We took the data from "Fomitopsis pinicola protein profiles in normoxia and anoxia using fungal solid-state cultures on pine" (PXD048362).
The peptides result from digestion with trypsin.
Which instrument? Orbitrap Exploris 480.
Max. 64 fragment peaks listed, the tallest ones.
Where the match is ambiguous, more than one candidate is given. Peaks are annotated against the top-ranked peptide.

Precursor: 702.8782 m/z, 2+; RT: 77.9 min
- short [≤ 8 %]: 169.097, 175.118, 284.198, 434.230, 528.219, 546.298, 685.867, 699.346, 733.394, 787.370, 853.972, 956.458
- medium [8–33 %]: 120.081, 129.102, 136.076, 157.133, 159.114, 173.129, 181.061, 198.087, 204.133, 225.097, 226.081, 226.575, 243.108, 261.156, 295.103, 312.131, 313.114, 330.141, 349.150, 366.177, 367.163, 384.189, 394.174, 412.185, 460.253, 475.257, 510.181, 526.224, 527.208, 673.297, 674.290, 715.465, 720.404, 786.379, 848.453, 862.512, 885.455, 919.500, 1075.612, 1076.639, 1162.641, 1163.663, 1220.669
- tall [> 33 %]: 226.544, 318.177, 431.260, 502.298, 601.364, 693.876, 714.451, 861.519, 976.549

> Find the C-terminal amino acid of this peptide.
It is lysine (K).

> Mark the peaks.
120.081 imm(F); 129.102 y1-H2O; 204.133 y2; 225.097 b2-H2O; 226.081 b2-NH3; 243.108 b2; 261.156 y3; 284.198 internal IVA; 312.131 b3-H2O; 313.114 b3-NH3; 318.177 y4; 330.141 b3; 412.185 b4-NH3; 431.260 y5; 475.257 internal VDFI; 502.298 y6; 526.224 b5-H2O; 527.208 b5-NH3; 601.364 y7; 673.297 b6-H2O; 693.876 precursor-H2O²⁺; 714.451 y8; 786.379 b7-H2O; 787.370 b7-NH3; 861.519 y9; 885.455 b8-H2O; 976.549 y10; 1075.612 y11; 1162.641 y12

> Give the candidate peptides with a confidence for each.
  QNSVDFIVALGGGK [0.99]

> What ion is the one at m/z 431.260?
The signal at m/z 431.260 is annotated y5: the last 5 residues (LGGGK), charge 1+.

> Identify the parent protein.
Alcohol dehydrogenase iron-type/glycerol dehydrogenase GldA domain-containing protein (FOMPIDRAFT_1024639, S8FJF4, Fomitopsis schrenkii), residues 89 to 102.